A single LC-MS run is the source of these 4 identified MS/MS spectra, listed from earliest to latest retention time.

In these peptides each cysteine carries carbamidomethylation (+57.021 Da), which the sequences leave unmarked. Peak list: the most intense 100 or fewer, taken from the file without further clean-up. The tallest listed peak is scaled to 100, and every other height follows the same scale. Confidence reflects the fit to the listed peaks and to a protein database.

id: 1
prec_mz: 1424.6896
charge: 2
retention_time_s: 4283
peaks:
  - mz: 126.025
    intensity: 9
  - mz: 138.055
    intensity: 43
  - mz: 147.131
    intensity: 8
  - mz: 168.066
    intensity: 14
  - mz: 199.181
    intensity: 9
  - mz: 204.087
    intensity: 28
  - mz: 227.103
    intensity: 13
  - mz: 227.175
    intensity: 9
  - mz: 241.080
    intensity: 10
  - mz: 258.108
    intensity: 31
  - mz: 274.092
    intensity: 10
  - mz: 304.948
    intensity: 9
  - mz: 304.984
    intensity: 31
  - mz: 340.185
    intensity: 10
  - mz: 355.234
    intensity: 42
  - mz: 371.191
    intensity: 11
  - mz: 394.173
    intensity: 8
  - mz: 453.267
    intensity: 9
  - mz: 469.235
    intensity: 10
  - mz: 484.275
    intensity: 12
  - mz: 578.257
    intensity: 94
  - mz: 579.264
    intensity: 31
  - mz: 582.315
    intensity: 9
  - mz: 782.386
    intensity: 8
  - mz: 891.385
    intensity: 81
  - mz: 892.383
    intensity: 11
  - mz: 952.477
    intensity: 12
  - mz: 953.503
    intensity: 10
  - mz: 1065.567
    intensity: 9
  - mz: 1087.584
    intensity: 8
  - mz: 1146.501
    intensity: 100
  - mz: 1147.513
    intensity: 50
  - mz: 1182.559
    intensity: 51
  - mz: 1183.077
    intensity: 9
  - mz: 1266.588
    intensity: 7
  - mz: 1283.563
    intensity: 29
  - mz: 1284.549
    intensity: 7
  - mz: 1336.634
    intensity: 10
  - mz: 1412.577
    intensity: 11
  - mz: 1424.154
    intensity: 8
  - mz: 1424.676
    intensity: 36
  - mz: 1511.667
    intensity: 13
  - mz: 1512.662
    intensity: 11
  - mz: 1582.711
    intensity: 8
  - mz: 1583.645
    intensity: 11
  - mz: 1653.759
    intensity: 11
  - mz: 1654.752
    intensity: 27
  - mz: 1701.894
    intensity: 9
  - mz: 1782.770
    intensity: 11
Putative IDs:
* LLQEPELELEAAVEHPSAPSEPSCSK picked at isotope +1 [highly likely]
Theoretical neutral mass: 2846.3644 Da; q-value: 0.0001; Source protein: Solute carrier family 4 (anion exchanger), member 1, adaptor protein (Slc4a1ap, E9PX68); Protein positions: 622-647; Protein's organism: Mus musculus; Precursor neutral mass: 2847.365 Da (M+1 peak)
Interpreted peaks:
- y3, 394.173
- y5, 578.257
- y8, 891.385
- y11, 1146.501
- y12, 1283.563
- y14, 1511.667
- y15, 1582.711
- y16, 1653.759
- y17, 1782.770
- y22++, 1182.559
- b2, 227.175
- b3, 355.234
- b4, 484.275
- b8, 952.477
- b9, 1065.567
- b15, 1701.894
- a2, 199.181
- int(EP), 227.103
- int(QE), 258.108
- int(PEL), 340.185
- int(LQE), 371.191
- int(PELEL), 582.315
- y5 iso1, 579.264
- y8 iso1, 892.383
- y11 iso1, 1147.513
- y14 iso1, 1512.662
- y16 iso1, 1654.752

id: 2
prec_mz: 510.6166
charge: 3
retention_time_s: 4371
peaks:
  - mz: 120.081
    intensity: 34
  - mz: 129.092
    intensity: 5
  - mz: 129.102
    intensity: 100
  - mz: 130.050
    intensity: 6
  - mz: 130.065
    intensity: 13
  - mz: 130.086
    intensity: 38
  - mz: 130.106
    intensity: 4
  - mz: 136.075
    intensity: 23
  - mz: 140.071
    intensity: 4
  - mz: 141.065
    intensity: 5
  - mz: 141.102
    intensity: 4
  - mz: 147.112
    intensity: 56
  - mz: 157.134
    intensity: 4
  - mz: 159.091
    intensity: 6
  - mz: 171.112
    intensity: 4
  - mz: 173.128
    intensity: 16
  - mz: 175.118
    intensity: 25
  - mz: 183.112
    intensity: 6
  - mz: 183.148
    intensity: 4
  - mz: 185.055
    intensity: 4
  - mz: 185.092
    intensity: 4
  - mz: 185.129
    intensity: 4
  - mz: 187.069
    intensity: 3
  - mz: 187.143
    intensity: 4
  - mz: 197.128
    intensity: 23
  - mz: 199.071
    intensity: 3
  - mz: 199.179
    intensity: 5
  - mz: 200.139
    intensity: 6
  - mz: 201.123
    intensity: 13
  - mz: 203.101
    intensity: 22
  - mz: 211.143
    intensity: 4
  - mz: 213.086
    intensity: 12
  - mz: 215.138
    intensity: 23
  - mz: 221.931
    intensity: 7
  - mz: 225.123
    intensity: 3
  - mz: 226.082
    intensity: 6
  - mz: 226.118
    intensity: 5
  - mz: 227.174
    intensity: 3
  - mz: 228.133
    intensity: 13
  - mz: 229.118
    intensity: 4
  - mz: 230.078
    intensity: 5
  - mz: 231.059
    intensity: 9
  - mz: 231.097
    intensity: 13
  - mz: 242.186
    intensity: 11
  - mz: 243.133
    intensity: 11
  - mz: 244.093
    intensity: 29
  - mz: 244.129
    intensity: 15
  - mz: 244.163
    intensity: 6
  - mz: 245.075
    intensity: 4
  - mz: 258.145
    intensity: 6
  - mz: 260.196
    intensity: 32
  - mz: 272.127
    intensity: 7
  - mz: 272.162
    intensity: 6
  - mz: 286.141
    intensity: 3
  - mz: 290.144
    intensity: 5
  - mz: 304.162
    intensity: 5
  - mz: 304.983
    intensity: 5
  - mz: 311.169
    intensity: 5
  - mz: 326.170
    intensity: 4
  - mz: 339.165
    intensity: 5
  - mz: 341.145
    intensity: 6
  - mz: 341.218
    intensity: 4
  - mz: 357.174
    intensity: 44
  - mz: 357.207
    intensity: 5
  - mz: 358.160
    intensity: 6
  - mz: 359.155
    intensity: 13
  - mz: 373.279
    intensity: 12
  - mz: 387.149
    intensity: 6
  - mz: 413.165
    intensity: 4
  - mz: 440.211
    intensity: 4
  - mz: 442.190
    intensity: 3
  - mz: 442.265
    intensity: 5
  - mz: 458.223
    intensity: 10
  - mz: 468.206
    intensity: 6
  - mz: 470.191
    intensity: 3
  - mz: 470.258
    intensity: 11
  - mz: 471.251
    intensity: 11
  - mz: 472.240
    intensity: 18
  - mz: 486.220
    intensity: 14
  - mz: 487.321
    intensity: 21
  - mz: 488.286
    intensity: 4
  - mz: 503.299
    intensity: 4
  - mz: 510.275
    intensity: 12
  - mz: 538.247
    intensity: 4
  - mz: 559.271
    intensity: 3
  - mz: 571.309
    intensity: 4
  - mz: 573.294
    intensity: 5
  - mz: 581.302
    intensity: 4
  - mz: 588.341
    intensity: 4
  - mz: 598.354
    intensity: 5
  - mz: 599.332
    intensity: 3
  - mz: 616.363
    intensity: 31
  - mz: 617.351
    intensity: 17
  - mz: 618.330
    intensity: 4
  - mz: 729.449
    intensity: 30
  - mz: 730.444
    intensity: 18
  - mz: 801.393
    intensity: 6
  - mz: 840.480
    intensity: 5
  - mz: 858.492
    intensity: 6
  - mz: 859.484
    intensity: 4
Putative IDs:
* IKN(deam)DVTELENLIK [almost certain]
Theoretical neutral mass: 1528.8348 Da; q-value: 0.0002; Source protein: Swi5-dependent recombination DNA repair protein 1 homolog (Sfr1, Q8BP27); Protein positions: 254-266; Protein's organism: Mus musculus; Precursor neutral mass: 1528.828 Da
Interpreted peaks:
- y1, 147.112
- y2, 260.196
- y3, 373.279
- y3++, 187.143
- y4, 487.321
- y4++, 244.163
- y5, 616.363
- y6, 729.449
- y7, 858.492
- b2, 242.186
- b3, 357.207
- b4, 472.240
- b5, 571.309
- b7, 801.393
- y1-H2O, 129.102
- y1-NH3, 130.086
- y5-H2O, 598.354
- y5-NH3, 599.332
- y7-H2O, 840.480
- int(LEN-H2O), 339.165
- int(NLI), 341.218
- int(LEN), 357.174
- int(KN(deam)D), 359.155
- int(KN(deam)DV), 458.223
- int(LENL), 470.258
- int(ELEN), 486.220

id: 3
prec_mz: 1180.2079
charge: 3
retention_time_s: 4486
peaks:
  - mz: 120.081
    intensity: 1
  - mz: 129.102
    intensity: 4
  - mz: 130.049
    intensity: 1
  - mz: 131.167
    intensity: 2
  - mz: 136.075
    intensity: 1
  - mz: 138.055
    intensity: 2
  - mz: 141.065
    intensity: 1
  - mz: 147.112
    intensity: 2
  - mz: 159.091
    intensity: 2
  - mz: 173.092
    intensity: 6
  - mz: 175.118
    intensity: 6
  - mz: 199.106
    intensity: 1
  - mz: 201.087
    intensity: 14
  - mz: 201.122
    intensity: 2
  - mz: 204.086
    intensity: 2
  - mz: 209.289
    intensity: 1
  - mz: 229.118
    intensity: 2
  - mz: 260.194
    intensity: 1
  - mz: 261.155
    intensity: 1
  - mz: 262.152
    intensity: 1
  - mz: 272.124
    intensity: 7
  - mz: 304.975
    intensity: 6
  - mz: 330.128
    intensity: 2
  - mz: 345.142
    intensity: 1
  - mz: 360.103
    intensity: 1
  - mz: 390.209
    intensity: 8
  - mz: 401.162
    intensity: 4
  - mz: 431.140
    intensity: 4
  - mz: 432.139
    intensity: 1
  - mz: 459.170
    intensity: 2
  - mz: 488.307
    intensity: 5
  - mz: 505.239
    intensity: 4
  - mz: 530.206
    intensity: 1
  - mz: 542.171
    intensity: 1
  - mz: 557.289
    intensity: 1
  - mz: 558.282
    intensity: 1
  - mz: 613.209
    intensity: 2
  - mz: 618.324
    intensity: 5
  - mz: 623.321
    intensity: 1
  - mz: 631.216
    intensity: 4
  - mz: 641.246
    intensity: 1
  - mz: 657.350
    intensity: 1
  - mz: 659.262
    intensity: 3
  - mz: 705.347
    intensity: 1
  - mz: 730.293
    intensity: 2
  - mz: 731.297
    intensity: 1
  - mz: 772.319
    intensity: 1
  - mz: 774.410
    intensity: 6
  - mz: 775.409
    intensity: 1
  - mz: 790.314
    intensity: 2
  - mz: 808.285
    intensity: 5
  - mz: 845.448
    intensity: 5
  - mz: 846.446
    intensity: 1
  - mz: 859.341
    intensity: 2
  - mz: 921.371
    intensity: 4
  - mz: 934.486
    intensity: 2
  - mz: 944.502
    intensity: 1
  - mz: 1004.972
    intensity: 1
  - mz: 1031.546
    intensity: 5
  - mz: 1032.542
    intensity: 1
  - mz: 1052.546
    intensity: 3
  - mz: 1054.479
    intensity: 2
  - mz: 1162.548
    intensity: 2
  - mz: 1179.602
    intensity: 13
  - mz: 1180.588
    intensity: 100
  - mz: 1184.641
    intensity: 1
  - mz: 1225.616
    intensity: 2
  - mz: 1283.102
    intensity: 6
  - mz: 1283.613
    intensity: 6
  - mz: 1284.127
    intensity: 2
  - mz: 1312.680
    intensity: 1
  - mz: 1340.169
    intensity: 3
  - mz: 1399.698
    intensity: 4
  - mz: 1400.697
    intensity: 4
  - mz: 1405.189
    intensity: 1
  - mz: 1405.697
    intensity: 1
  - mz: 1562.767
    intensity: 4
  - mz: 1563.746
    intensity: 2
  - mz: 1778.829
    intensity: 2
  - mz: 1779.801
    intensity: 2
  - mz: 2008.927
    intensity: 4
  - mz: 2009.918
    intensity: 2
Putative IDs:
* AEAEDDVEIGGTEIVTESEYSSGHSVAGVLDQSR picked at isotope +2 [almost certain]
Theoretical neutral mass: 3535.6074 Da; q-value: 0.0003; Precursor neutral mass: 3537.602 Da (M+2 peak)
Interpreted peaks:
- y1, 175.118
- y2, 262.152
- y3, 390.209
- y4, 505.239
- y5, 618.324
- y7, 774.410
- y8, 845.448
- y9, 944.502
- y10, 1031.546
- y12, 1225.616
- y13, 1312.680
- y14, 1399.698
- y15, 1562.767
- y17, 1778.829
- y19, 2008.927
- y19++, 1004.972
- y20++, 1054.479
- y25++, 1283.102
- b2, 201.087
- b3, 272.124
- b4, 401.162
- b6, 631.216
- b7, 730.293
- b8, 859.341
- b6-H2O, 613.209
- a2, 173.092
- int(VT), 201.122
- int(VE), 229.118
- int(EAE), 330.128
- int(GGTE), 345.142
- int(EDD), 360.103
- int(AEDD), 431.140
- int(EDDV), 459.170
- imm. Y, 136.075
- b7 iso1, 731.297
- y7 iso1, 775.409
- y8 iso1, 846.446
- y10 iso1, 1032.542
- y25++ iso1, 1283.613
- y14 iso1, 1400.697
- y19 iso1, 2009.918

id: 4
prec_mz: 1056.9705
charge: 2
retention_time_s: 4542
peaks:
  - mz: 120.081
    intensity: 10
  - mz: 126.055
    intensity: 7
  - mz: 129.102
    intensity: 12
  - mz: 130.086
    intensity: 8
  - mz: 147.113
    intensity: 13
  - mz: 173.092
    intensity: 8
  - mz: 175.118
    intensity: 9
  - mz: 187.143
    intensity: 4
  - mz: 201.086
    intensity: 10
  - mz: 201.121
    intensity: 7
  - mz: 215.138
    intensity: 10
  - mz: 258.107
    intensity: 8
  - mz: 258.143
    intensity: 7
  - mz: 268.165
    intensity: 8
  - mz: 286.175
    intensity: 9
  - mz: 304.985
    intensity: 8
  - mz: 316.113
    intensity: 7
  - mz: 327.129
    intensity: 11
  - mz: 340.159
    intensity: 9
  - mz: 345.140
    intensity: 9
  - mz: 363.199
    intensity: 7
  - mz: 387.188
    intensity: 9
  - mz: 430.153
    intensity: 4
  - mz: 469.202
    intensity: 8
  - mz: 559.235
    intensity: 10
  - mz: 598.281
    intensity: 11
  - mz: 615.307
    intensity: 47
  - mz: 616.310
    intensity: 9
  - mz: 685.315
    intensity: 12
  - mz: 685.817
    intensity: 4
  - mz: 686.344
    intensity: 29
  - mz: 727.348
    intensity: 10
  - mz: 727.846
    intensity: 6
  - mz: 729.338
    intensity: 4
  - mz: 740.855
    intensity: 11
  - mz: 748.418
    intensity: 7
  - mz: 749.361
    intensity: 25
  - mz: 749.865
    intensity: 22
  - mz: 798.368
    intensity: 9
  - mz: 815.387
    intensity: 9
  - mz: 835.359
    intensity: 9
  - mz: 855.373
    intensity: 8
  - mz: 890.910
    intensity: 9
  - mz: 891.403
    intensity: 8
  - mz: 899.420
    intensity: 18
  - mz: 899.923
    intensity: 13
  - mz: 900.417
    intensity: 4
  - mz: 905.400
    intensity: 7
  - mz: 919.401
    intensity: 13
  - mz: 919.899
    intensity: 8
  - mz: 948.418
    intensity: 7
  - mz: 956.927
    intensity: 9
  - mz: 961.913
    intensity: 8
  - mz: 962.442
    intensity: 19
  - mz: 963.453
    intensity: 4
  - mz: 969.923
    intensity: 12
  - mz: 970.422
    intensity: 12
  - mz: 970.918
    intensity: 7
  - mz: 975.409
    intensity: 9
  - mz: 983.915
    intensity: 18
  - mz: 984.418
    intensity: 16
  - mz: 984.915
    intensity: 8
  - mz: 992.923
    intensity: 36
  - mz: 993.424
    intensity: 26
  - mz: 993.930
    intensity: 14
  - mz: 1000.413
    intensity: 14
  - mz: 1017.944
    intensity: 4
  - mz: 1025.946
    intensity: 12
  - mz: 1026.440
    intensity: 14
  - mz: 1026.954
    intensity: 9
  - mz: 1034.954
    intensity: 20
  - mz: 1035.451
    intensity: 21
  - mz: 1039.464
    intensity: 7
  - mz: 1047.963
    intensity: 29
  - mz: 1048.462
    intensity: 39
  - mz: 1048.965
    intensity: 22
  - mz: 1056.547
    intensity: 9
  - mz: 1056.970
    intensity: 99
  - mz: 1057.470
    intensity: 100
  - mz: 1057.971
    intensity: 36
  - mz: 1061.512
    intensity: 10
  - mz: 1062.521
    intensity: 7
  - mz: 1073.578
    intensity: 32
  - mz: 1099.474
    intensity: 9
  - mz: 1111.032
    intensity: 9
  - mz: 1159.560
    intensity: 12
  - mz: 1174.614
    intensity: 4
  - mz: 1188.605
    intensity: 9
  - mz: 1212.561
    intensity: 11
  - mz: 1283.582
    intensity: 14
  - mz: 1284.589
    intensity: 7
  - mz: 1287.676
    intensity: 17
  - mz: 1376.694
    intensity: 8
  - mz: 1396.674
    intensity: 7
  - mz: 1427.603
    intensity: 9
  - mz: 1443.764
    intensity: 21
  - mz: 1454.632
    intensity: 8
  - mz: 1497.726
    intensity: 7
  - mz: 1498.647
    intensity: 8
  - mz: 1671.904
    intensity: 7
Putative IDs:
* AEDNADTLALVFEAPNQEK with a calcium ion in place of two protons (+37.947 Da); the site is not settled [highly likely]
Source protein: Proliferating cell nuclear antigen (Pcna, P17918); Protein positions: 92-110; Protein's organism: Mus musculus; Precursor neutral mass: 2111.926 Da
Interpreted peaks:
- y1, 147.113
- y5, 615.307
- y6, 686.344
- y8, 1000.413
- y9, 1099.474
- y10, 1212.561
- y11, 1283.582
- y12, 1396.674
- y13, 1497.726
- y13++, 749.361
- y16++, 899.420
- y17++, 956.927
- b2, 201.086
- b3, 316.113
- b4, 430.153
- b13, 1427.603
- b14, 1498.647
- y1-H2O, 129.102
- y1-NH3, 130.086
- y2-H2O, 258.143
- y3-NH3, 387.188
- y5-NH3, 598.281
- y13-NH3++, 740.855
- y14-NH3++, 798.368
- y16-NH3++, 890.910
- y17-NH3++, 948.418
- a2, 173.092
- precursor-H2O++, 1047.963
- precursor++, 1056.970
- int(TLA-H2O), 268.165
- int(TLA), 286.175
- int(PNQ), 340.159
- int(PNQE), 469.202
- imm. F, 120.081
- y5 iso1, 616.310
- y13++ iso1, 749.865
- y16++ iso1, 899.923
- y16++ iso2, 900.417
- precursor-H2O++ iso1, 1048.462
- precursor-H2O++ iso2, 1048.965
- precursor++ iso1, 1057.470
- precursor++ iso2, 1057.971
- y11 iso1, 1284.589

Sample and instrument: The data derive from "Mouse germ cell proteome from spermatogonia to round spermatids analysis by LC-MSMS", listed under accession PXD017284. Sample species: Mus musculus. Sample conditions: material: male germ cells; fraction: fraction 1. The protease here was trypsin. Instrument: Q Exactive HF (fragmentation by HCD).